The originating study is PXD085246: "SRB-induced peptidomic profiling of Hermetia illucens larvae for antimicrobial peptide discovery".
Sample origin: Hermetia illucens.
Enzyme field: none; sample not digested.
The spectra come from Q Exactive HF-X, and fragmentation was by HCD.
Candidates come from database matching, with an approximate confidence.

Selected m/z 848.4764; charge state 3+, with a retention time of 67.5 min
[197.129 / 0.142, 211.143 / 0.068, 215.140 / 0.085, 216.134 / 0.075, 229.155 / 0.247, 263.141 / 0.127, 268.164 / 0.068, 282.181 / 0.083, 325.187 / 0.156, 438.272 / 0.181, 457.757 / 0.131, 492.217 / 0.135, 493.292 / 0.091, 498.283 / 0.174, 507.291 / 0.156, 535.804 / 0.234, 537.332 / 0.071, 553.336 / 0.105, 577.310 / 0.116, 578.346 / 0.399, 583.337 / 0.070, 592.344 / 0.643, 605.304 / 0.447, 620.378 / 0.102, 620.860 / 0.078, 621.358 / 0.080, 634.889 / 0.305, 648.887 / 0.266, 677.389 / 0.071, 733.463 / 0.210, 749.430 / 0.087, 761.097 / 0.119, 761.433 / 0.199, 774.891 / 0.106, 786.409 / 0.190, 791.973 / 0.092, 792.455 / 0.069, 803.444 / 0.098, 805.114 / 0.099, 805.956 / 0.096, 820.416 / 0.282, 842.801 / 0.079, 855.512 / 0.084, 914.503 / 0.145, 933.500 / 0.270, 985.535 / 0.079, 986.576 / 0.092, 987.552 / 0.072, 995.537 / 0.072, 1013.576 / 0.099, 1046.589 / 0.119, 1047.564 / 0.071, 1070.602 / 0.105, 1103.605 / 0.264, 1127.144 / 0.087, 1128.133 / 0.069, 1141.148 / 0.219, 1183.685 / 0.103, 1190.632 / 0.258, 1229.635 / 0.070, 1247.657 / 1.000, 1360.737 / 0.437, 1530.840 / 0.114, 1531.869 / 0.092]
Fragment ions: 263.141 = y2, 820.416 = y7, 933.500 = y8, 1046.589 = y9, 1103.605 = y10, 1190.632 = y11, 1247.657 = y12, 1360.737 = y13, 1530.840 = y15, 786.409 = b7, 914.503 = b8, 457.757 = b8 2+, 1013.576 = b9, 507.291 = b9 2+, 1070.602 = b10, 535.804 = b10 2+, 1183.685 = b11, 592.344 = b11 2+, 648.887 = b12 2+, 677.389 = b13 2+, 749.430 = b15 2+, 805.956 = b16 2+, 1141.148 = b22 2+, 1229.635 = y12-H2O, 985.535 = y19-H2O 2+, 498.283 = b9-H2O 2+, 583.337 = b11-H2O 2+, 842.801 = precursor-NH3 3+, 216.134 = SK internal
Plausible peptides: {"(ac)-ASKARTEKVGIIGSGLIGRSWAML": "secure"}
Monoisotopic mass: 2542.4054 Da
Cleavages seen: 12 of 23
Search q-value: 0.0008
Source protein: Lambda-crystallin (HERILL_LOCUS1102, A0A7R8YPV7)
Observed mass: 2542.407 Da